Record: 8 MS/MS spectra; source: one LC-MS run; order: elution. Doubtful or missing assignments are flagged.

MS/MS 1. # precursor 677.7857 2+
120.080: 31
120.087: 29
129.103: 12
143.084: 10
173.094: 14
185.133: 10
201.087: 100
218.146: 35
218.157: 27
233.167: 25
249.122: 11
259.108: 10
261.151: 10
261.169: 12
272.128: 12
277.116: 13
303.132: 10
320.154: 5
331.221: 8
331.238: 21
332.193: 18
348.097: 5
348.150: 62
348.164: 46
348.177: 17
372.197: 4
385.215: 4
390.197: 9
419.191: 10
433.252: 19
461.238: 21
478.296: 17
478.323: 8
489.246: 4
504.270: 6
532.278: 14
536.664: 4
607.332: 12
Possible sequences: no peptide assigned

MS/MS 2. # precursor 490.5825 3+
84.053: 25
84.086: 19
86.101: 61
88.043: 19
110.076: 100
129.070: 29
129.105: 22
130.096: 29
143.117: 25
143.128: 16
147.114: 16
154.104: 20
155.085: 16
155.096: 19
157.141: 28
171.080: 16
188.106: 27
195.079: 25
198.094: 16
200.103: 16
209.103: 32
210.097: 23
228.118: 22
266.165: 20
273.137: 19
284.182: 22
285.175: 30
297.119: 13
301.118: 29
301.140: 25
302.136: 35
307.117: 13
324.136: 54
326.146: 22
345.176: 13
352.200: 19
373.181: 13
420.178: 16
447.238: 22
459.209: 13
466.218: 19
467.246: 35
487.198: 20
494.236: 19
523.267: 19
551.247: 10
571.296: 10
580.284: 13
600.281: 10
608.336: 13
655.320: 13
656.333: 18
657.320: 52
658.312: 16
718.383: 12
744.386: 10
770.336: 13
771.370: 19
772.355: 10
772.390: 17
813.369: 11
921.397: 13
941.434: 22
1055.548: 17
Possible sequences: none found

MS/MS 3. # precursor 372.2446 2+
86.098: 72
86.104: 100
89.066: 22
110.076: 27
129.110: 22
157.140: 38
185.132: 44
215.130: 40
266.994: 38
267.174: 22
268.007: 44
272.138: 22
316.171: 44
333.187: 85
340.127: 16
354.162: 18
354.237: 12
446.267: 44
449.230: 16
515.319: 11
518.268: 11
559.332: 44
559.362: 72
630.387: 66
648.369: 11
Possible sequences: {"IAIITGR": "80%"}
Ion assignments: {"333.19": "y3", "446.27": "y4", "559.36": "y5", "630.39": "y6", "185.13": "b2", "215.13": "y4-NH3^2", "86.10": "imm(L/I)"}

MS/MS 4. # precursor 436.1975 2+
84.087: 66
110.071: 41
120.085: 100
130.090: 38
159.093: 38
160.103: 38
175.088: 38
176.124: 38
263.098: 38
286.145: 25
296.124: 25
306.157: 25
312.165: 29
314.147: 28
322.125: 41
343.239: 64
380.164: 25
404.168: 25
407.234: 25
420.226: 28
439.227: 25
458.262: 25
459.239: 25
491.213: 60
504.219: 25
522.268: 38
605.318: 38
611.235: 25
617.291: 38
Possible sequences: no reliable match

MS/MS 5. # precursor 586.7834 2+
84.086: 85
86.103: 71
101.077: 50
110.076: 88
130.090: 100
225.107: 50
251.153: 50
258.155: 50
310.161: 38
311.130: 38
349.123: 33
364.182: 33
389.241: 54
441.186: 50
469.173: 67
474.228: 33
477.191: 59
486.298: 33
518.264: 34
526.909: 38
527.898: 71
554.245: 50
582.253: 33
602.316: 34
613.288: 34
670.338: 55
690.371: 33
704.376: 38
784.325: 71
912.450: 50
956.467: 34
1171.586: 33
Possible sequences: {"SEDHLMALEK": "35%"}
Ion assignments: {"389.24": "y3", "469.17": "b4", "582.25": "b5", "784.33": "b7"}

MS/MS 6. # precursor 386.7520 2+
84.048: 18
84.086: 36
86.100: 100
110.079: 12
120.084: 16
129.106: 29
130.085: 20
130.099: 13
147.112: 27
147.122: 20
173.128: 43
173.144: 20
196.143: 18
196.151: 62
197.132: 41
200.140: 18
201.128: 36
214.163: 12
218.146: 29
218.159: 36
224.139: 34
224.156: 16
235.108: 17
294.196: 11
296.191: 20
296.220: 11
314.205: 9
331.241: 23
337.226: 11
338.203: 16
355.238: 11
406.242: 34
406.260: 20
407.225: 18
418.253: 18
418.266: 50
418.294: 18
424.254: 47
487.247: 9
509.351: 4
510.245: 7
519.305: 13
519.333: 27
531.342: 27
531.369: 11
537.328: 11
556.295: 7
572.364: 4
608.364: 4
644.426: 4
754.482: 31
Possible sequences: {"QLLSIAK": "85%"}
Modified residues: none; Intensity explained: 26%; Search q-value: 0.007
Ion assignments: {"147.11": "y1", "218.15": "y2", "418.27": "y4", "531.34": "y5", "644.43": "y6", "355.24": "b3", "130.09": "y1-NH3", "314.21": "y3-NH3", "224.14": "b2-H2O", "337.23": "b3-H2O", "338.20": "b3-NH3", "424.25": "b4-H2O", "537.33": "b5-H2O", "608.36": "b6-H2O"}

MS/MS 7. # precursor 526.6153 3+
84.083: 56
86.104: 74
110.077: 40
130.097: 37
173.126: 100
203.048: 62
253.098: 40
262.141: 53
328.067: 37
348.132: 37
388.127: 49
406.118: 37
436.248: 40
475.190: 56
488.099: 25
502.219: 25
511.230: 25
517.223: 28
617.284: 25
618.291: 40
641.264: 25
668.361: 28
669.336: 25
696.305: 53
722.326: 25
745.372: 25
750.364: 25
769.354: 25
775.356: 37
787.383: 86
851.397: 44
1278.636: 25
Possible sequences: unassigned

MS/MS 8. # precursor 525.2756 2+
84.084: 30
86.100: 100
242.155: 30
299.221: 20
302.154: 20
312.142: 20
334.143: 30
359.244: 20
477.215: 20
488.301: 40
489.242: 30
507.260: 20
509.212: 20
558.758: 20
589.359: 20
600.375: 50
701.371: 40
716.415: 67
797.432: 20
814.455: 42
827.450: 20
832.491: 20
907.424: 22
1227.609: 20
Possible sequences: no reliable match

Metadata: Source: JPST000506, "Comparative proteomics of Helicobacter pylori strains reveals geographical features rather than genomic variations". Conditions of this sample: organism: Helicobacter pylori. Digested with trypsin.